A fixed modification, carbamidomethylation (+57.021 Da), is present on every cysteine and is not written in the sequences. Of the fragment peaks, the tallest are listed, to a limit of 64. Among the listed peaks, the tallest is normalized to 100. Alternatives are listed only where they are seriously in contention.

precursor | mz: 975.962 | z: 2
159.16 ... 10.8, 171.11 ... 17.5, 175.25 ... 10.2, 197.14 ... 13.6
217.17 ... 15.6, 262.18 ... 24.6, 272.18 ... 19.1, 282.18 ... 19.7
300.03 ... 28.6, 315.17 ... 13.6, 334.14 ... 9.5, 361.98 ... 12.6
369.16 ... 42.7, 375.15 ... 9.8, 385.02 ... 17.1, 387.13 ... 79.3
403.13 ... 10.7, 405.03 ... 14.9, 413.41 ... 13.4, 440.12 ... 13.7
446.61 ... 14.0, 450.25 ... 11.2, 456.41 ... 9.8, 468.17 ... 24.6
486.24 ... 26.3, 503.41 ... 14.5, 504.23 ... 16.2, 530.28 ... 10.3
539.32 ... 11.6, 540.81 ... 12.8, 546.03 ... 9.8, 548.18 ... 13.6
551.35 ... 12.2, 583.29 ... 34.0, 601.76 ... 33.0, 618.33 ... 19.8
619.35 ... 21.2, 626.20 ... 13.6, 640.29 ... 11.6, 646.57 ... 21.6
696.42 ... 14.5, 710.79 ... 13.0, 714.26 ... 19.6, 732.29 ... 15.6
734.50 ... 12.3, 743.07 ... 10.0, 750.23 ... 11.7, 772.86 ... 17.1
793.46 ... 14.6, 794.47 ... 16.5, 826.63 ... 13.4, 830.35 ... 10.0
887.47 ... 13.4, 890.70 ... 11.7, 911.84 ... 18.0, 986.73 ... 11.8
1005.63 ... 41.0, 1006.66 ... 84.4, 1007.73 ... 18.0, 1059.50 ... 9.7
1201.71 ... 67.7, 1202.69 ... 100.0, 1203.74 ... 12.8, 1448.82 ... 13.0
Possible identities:
1. DTTSVDMPVPDFEAAISR [0.99]
Modified residues: none
Calculated monoisotopic mass: 1949.9041 Da
Share of listed intensity explained: 33%
Bonds covered: 11 of 17
Protein: Glutamyl-tRNA(Gln) amidotransferase subunit A (gatA, A9W748)
Measured neutral mass: 1949.909 Da
Interpreted peaks: [(175.25, "y1"), (217.17, "b2"), (262.18, "y2"), (375.15, "y3"), (387.13, "b4-H2O"), (405.03, "b4"), (486.24, "b5-H2O"), (503.41, "y9^2"), (504.23, "b5"), (601.76, "y11^2"), (619.35, "b6"), (646.57, "y6"), (732.29, "b7-H2O"), (750.23, "b7"), (793.46, "y7"), (1005.63, "y9"), (1201.71, "y11")]

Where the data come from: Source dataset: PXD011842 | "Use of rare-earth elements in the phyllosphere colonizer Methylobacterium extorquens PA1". Sample from Methylorubrum extorquens PA1. Digestion of the proteins employed trypsin. These are HCD spectra acquired on Orbitrap Fusion. MS2 resolution: low (0.5 m/z tolerance).